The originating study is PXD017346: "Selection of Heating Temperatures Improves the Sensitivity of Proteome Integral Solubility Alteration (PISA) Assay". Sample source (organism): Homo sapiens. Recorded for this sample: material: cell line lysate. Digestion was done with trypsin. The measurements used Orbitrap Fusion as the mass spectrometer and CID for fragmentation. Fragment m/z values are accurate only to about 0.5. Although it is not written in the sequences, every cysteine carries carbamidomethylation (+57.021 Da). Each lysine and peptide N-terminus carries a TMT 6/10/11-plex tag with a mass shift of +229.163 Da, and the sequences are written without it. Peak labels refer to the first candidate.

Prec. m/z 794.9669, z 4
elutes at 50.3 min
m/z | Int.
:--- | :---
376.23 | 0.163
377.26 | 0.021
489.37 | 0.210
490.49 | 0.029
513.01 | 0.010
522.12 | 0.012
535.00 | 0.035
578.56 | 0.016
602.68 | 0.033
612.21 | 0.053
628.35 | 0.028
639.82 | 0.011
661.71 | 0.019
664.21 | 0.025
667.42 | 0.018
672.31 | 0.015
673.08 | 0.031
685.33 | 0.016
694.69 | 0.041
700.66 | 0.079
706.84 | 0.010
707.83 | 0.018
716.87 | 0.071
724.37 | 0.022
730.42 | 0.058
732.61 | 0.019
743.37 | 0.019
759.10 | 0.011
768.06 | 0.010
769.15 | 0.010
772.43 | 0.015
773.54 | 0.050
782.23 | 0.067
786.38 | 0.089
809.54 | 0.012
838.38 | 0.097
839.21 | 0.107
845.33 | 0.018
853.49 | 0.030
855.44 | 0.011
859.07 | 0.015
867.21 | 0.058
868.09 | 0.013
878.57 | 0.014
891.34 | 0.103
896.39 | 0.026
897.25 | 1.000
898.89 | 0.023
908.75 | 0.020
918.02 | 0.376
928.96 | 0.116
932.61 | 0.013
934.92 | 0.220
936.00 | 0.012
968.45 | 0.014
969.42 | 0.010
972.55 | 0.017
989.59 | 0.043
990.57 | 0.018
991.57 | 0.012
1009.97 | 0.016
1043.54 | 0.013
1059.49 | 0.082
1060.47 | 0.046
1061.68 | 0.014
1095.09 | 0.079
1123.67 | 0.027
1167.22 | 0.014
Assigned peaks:
- 376.23: y1
- 377.26: y1 iso1
- 489.37: y2
- 490.49: y2 iso1
- 535.00: b8(2+)
- 782.23: b13(2+)
- 838.38: b14(2+)
- 867.21: b15(2+)
- 918.02: b16(2+)
- 989.59: y7
- 990.57: y7 iso1
- 1059.49: b19(2+)
Best match: EVANAVVRPLGQVLGTPSVAGSENLLK
Confidence: 0.99
Mods: only the fixed ones
Formula: C135[13C]8H244N36[15N]2O42
Calculated monoisotopic mass: 3175.8334 Da
Intensity explained: 30%
Protein match: Ral GTPase-activating protein subunit beta (RALGAPB, Q86X10)
Location: 32-58
Species: Homo sapiens
Neutral mass: 3175.838 Da
Residues the ladder does not order: E1-R8, P9-V13, P17-V19, G21-L25